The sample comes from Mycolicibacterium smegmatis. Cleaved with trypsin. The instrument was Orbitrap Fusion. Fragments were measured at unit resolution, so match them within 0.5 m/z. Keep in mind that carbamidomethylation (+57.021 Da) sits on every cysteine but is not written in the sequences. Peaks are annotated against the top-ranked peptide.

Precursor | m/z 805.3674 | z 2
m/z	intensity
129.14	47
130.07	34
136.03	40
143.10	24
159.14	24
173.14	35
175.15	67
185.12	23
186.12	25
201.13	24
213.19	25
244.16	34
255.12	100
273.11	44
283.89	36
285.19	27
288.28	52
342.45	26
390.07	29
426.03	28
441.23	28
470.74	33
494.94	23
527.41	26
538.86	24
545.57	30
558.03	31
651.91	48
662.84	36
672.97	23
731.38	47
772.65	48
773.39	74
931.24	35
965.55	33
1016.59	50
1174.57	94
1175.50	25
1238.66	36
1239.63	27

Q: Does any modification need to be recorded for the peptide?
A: Yes, report oxidation on M9.

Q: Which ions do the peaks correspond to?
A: {"159.14": "W immonium", "175.15": "y1", "255.12": "b3-H2O", "273.11": "b3", "288.28": "y2", "441.23": "b5-H2O", "527.41": "y4-H2O", "731.38": "y5", "965.55": "y7", "1238.66": "y10", "1239.63": "y10 M+1"}

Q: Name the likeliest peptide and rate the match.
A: GNTVSADSM(+15.99)WEQLR
Confidence: 0.99
Could also be: none

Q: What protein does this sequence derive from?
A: Urease subunit alpha (ureC, A0QYE0), residues 204 to 217.

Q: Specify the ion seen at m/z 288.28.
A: What appears at m/z 288.28 is y2, namely the last 2 residues (LR), charge 1+.

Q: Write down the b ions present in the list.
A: b3.